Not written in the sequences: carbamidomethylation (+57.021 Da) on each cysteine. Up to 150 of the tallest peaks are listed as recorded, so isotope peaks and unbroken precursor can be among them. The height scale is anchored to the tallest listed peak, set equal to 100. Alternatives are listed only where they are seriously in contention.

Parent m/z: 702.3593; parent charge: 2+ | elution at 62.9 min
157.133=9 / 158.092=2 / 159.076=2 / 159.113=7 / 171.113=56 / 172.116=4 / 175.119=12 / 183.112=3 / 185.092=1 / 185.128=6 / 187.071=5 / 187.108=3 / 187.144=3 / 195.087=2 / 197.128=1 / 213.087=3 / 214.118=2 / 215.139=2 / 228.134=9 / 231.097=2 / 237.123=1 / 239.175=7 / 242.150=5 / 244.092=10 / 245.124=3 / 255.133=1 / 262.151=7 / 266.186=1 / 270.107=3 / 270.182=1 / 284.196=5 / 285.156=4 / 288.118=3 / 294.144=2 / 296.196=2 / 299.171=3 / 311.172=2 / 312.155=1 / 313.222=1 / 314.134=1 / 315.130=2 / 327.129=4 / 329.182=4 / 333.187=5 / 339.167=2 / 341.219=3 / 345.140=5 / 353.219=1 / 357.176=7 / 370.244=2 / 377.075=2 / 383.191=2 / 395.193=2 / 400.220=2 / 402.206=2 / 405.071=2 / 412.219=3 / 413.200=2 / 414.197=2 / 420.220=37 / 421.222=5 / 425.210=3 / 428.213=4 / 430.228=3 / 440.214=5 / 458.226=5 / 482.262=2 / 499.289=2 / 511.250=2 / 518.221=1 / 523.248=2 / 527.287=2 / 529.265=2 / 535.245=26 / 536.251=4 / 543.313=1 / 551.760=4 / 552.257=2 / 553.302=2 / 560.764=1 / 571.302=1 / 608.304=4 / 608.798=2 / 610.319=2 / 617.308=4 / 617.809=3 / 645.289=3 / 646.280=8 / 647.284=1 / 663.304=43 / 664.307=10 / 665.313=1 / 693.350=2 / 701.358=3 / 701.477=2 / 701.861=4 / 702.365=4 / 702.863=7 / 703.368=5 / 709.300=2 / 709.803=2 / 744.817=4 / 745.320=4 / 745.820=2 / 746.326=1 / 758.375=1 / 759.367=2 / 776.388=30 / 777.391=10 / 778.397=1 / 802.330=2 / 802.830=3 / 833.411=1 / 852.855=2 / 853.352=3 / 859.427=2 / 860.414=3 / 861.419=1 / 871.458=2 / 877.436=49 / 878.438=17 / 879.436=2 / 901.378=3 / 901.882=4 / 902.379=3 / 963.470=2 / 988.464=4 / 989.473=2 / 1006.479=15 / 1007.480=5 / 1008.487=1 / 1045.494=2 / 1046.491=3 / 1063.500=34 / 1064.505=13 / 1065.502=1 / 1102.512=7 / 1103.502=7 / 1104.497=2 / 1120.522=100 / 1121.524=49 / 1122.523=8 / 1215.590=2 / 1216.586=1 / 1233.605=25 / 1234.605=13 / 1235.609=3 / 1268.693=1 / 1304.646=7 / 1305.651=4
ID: VALGGETLQDSASR
Estimated probability: 0.99
Modifications: none
Elemental formula: C57H98N18O23
Theoretical neutral mass: 1402.7052 Da
Matched intensity: 82%
Cleavages seen: 13 of 13
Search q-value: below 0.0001
Source protein: Molybdate ABC transporter, ATP-binding protein (modC, Q5LVK4)
Residues: 55-68
Taxon: Ruegeria pomeroyi
Order taken from the database: none
Identified fragments: 157.133 int. AL-CO | 158.092 y1-NH3 | 159.076 int. SA | 171.113 b2 | 172.116 b2 iso1 | 175.119 y1 | 185.128 int. AL | 187.071 int. GE | 187.144 int. TL-CO | 197.128 int. TL-H2O | 213.087 int. ET-H2O | 215.139 int. TL | 228.134 int. LGG | 231.097 int. ET | 242.150 int. LQ | 244.092 int. QD | 245.124 y2-NH3 | 262.151 y2 | 266.186 b3-H2O | 270.107 int. GET-H2O | 284.196 b3 | 288.118 int. GET | 299.171 int. ALGG | 313.222 a4 | 333.187 y3 | 341.219 b4 | 345.140 int. GGET | 357.176 int. LQD | 402.206 y4-H2O | 420.220 y4 | 421.222 y4 iso1 | 458.226 int. TLQD | 499.289 a6 | 518.221 y5-NH3 | 523.248 y10-H2O++ | 527.287 b6 | 535.245 y5 | 536.251 y5 iso1 | 551.760 y11-H2O++ | 552.257 y11-H2O++ iso1 | 560.764 y11++ | 608.304 y12-H2O++ | 610.319 b7-H2O | 617.308 y12++ | 617.809 y12++ iso1 | 645.289 y6-H2O | 646.280 y6-NH3 | 647.284 y6-NH3 iso1 | 663.304 y6 | 664.307 y6 iso1 | 665.313 y6 iso2 | 693.350 precursor-H2O++ | 758.375 y7-H2O | 759.367 y7-NH3 | 776.388 y7 | 777.391 y7 iso1 | 778.397 y7 iso2 | 859.427 y8-H2O | 860.414 y8-NH3 | 861.419 y8-NH3 iso1 | 877.436 y8 | 878.438 y8 iso1 | 879.436 y8 iso2 | 988.464 y9-H2O | 989.473 y9-H2O iso1 | 1006.479 y9 | 1007.480 y9 iso1 | 1008.487 y9 iso2 | 1045.494 y10-H2O | 1046.491 y10-H2O iso1 | 1063.500 y10 | 1064.505 y10 iso1 | 1065.502 y10 iso2 | 1102.512 y11-H2O | 1103.502 y11-NH3 | 1104.497 y11-NH3 iso1 | 1120.522 y11 | 1121.524 y11 iso1 | 1122.523 y11 iso2 | 1215.590 y12-H2O | 1216.586 y12-H2O iso1 | 1233.605 y12 | 1234.605 y12 iso1 | 1235.609 y12 iso2 | 1304.646 y13 | 1305.651 y13 iso1

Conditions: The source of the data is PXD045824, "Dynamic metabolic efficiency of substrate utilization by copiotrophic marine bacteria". Species listed for the study: Alteromonas macleodii and Ruegeria pomeroyi DSS-3. Proteins were digested with trypsin. The instrument in this experiment was Orbitrap Fusion.